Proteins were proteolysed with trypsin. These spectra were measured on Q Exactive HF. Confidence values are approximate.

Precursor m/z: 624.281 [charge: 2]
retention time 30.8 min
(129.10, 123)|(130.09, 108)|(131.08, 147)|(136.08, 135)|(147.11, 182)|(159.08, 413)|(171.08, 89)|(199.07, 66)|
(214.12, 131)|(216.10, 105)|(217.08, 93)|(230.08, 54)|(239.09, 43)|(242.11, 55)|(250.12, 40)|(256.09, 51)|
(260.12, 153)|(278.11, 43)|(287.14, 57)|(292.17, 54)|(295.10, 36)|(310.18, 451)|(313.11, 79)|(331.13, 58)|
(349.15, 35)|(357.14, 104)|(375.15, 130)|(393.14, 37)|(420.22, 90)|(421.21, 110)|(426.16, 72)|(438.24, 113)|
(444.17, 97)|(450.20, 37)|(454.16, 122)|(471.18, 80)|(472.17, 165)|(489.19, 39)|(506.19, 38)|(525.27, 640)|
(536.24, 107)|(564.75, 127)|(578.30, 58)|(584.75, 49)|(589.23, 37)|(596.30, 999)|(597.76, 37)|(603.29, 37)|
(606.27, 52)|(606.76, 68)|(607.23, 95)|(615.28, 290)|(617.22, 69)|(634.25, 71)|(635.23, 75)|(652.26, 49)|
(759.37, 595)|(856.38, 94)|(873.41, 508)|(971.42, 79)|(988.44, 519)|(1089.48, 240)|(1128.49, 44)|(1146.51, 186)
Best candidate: TGTDNYASQYK [0.99]
Mods: none; Chemical formula: C53H78N14O21; Calculated mass: 1246.5466 Da; Explained intensity: 88%; Cleavages seen: 10 of 10; Order not shown by the fragments: none
Assignments:
(129.10, 123) = y1-H2O|(130.09, 108) = y1-NH3|(131.08, 147) = a2|(136.08, 135) = immonium Y|(147.11, 182) = y1|(159.08, 413) = b2|(171.08, 89) = n/a|(199.07, 66) = int(TD-H2O)|
(214.12, 131) = n/a|(216.10, 105) = int(SQ)|(217.08, 93) = int(TD)|(230.08, 54) = int(DN)|(239.09, 43) = n/a|(242.11, 55) = b3-H2O|(250.12, 40) = int(NY-CO)|(256.09, 51) = n/a|
(260.12, 153) = b3|(278.11, 43) = int(NY)|(287.14, 57) = int(ASQ)|(292.17, 54) = y2-H2O|(295.10, 36) = n/a|(310.18, 451) = y2|(313.11, 79) = int(TDN-H2O)|(331.13, 58) = int(TDN)|
(349.15, 35) = int(NYA)|(357.14, 104) = b4-H2O|(375.15, 130) = b4|(393.14, 37) = int(DNY)|(420.22, 90) = y3-H2O|(421.21, 110) = y3-NH3|(426.16, 72) = n/a|(438.24, 113) = y3|
(444.17, 97) = n/a|(450.20, 37) = int(YASQ)|(454.16, 122) = n/a|(471.18, 80) = b5-H2O|(472.17, 165) = b5-NH3|(489.19, 39) = b5|(506.19, 38) = n/a|(525.27, 640) = y4|
(536.24, 107) = y9-H2O^2|(564.75, 127) = y10-H2O^2|(578.30, 58) = y5-H2O|(584.75, 49) = n/a|(589.23, 37) = n/a|(596.30, 999) = y5|(597.76, 37) = n/a|(603.29, 37) = n/a|
(606.27, 52) = n/a|(606.76, 68) = n/a|(607.23, 95) = n/a|(615.28, 290) = p-H2O^2|(617.22, 69) = n/a|(634.25, 71) = b6-H2O|(635.23, 75) = b6-NH3|(652.26, 49) = b6|
(759.37, 595) = y6|(856.38, 94) = y7-NH3|(873.41, 508) = y7|(971.42, 79) = y8-NH3|(988.44, 519) = y8|(1089.48, 240) = y9|(1128.49, 44) = y10-H2O|(1146.51, 186) = y10